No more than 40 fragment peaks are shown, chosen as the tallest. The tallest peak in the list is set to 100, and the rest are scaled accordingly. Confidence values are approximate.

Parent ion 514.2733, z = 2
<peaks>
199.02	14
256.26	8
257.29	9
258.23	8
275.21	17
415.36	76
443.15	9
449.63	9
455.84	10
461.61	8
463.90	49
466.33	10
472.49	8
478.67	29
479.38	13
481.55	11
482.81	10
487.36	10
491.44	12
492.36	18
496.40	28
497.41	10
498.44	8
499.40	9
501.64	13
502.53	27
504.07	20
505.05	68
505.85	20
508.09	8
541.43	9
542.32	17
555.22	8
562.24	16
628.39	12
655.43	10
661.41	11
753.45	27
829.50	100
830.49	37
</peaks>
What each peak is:
y2: 275.21
y4: 491.44
y5: 562.24
y6: 661.41
y8: 829.50
y8^2: 415.36
y9^2: 463.90
b2: 199.02
b5: 466.33
b8: 753.45
y2-H2O: 257.29
parent-H2O^2: 505.05
y8 M+1: 830.49
Ranked matches:
* TPPAVATDQK (confidence 99%)
Modified residues: none
Elemental formula: C44H74N12O16
Monoisotopic mass: 1026.5346 Da
Precursor error: -2.5 ppm
Intensity explained: 56%
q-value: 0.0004
Protein: Protein piccolo (Pclo, Q9QYX7)
Precursor neutral mass: 1026.532 Da
Residues whose order the peaks leave open: P3-A4, T7-D8, Q9-K10

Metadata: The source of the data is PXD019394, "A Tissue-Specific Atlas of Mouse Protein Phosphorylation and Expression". organism=Mus musculus. The sample: run type: fraction series; material: brain; extract: whole proteome, in-gel tryptic digest; fraction: 1. Proteolysis was carried out with trypsin. Peptides were fragmented with CID and the spectra were recorded on LTQ Orbitrap. MS2 resolution: low (0.5 m/z tolerance).